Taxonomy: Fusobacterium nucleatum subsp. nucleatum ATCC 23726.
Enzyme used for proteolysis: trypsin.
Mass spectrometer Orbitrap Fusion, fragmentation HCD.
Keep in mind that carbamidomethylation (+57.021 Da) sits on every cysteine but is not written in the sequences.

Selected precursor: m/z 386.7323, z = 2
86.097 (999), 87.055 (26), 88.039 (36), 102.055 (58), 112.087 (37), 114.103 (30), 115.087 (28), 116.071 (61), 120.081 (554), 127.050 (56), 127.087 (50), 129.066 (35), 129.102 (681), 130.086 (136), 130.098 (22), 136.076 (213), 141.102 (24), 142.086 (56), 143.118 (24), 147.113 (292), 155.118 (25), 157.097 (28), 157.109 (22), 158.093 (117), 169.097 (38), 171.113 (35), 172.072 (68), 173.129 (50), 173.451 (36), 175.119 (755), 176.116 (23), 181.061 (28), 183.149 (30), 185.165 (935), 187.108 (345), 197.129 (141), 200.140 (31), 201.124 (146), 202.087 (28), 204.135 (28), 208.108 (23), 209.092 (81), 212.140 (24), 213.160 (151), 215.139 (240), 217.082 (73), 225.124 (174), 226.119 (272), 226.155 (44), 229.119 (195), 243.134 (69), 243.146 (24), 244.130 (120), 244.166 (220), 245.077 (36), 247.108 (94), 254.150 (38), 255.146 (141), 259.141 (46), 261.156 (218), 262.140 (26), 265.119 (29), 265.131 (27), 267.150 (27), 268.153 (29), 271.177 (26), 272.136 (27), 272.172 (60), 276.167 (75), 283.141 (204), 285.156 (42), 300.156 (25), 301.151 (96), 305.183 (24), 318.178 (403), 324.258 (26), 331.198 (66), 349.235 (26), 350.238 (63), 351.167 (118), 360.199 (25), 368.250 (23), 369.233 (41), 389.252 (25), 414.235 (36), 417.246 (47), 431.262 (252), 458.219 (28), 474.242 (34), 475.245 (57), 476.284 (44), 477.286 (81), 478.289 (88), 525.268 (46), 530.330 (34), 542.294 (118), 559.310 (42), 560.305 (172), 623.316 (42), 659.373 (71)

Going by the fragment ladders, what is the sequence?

The neutral mass of the precursor (m/z 386.7323, 2+) is 771.450 Da.

y ladder, starting at 19.018 for water plus a proton, read from the C-terminus:
y1 147.113: +128.095 = K
y2 261.156: +114.043 = N
y3 318.178: +57.022 = G
y4 431.262: +113.084 = L/I
y5 560.305: +129.043 = E
y6 659.373: +99.068 = V
Last y ion to MH+: 113.08 = L/I

The assignment is LVELGNK, and calculation gives its mass as 771.449 Da. The steps do not tell L from I, so the letters chosen there are not shown by the ladders.

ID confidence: secure, 99%
Fragment ions:
- 86.097: immonium L/I
- 185.165: a2
- 129.102: y1-H2O
- 318.178: y3
- 147.113: y1
- 431.262: y4
- 261.156: y2
- 560.305: y5
- 213.160: b2
- 130.086: y1-NH3
- 244.130: y2-NH3
- 542.294: y5-H2O
- 301.151: y3-NH3
- 659.373: y6
- 102.055: immonium E
- 285.156: int LGN
- 414.235: y4-NH3
- 87.055: immonium N
- 300.156: int ELG
- 243.146: y2-H2O